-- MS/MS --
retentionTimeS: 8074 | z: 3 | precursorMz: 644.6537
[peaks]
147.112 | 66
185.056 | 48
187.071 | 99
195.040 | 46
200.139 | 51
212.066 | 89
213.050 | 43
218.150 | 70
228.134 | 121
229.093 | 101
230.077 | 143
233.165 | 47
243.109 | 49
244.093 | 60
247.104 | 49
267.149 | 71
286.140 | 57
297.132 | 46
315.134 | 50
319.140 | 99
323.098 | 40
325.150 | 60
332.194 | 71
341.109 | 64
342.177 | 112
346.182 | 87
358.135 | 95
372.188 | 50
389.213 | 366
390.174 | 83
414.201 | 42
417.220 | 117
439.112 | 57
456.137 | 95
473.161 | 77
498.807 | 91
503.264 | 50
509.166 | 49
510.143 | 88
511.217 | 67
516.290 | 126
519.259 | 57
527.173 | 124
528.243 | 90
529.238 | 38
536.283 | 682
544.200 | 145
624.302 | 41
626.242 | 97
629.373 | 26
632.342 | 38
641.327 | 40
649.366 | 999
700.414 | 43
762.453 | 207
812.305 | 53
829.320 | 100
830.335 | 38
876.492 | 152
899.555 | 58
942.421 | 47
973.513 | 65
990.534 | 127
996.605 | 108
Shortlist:
  DNQDAVGEINNIIFGNAK 0.99
Elemental formula: C82H130N24O30 | Monoisotopic mass: 1930.9385 Da | Precursor mass error: +0.4 ppm | Share of listed intensity explained: 73% | Cleavages seen: 13 of 17 | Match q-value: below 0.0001
Peak labels: y1 +K (147.112), y2 +A (218.150), y3 +N (332.194), y4 +G (389.213), y5 +F (536.283), y6 +I (649.366), y7 +I (762.453), y8 +N (876.492), y9 +N (990.534), b2 +DN (230.077), b3 +Q (358.135), b4 +D (473.161), b5 +A (544.200), b9 (942.421), y2-H2O (200.139), y4-NH3 (372.188), y5-NH3 (519.259), y6-NH3 (632.342), y9-NH3 (973.513), b2-H2O (212.066), b2-NH3 (213.050), b3-NH3 (341.109), b4-NH3 (456.137), b5-NH3 (527.173), b6-NH3 (626.242), b8-NH3 (812.305), internal DA (187.071), internal IN (228.134), internal NN (229.093), internal NQ (243.109), internal QD (244.093), internal DAV (286.140), internal FGN (319.140), internal INN (342.177), internal FGNA (390.174), internal QDAV (414.201)

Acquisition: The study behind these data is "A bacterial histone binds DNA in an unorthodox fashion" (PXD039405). Sample details: organism: Bdellovibrio bacteriovorus; material: cells; extract: whole cell extract; method: Q Exactive, HCD, 120 min gradient. The proteins had been digested by trypsin. Tandem mass spectra were obtained by HCD.